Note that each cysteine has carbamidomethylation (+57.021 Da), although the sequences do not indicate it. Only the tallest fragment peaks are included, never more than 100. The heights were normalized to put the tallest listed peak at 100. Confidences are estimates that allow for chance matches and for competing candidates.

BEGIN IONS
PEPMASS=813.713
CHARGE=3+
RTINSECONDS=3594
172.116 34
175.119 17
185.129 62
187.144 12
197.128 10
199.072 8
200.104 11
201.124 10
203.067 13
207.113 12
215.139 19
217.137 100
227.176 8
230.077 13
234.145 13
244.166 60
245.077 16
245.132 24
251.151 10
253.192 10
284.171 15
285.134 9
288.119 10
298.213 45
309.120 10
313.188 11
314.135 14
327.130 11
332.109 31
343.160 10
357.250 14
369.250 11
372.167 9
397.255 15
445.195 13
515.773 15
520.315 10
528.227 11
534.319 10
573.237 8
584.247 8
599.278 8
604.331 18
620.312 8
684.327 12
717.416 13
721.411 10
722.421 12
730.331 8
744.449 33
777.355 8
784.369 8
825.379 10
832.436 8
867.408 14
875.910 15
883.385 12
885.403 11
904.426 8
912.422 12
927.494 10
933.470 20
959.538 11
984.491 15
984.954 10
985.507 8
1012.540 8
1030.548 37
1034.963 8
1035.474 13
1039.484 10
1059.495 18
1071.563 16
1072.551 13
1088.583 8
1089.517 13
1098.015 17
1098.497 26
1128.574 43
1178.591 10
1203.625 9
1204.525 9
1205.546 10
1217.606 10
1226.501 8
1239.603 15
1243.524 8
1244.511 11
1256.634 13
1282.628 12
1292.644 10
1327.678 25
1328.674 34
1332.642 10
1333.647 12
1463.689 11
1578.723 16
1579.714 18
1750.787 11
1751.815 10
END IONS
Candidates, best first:
1) MLSDELTADMDEETNPLHLHK (very high, 99%)
Mods: none
Theoretical neutral mass: 2438.1094 Da
Cleavages seen: 13 of 20
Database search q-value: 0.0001
Precursor neutral mass: 2438.117 Da
Order taken from the database: M1-L2, S3-L6, T14-N15, P16-L17, H20-K21
Explained peaks:
- a(2), 217.14
- b(2), 245.13
- y(2), 284.17
- TAD internal, 288.12
- SDE internal, 332.11
- y(3), 397.26
- y(4), 534.32
- y(6), 744.45
- y(14)++, 825.38
- y(15)-NH3++, 867.41
- y(15)++, 875.91
- y(8), 959.54
- y(9)-NH3, 1071.56
- y(9), 1088.58
- y(19)++, 1098.02
- y(10), 1217.61
- y(11), 1332.64
- y(11) isotope, 1333.65
- y(12), 1463.69
- y(13), 1578.72
- y(13) isotope, 1579.71
- y(15), 1750.79
Likely co-fragmented peptide: ALIAQGSGPYFYLPK, 2+, precursor 812.94. Ions: b(2) 185.13, y(2) 244.17, b(3) 298.21, y(3) 357.25, b(4) 369.25, y(4) 520.32, y(7) 927.49, y(10) 1128.57, y(11) 1256.63

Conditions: Protein cleavage by trypsin. Fragmentation used: HCD.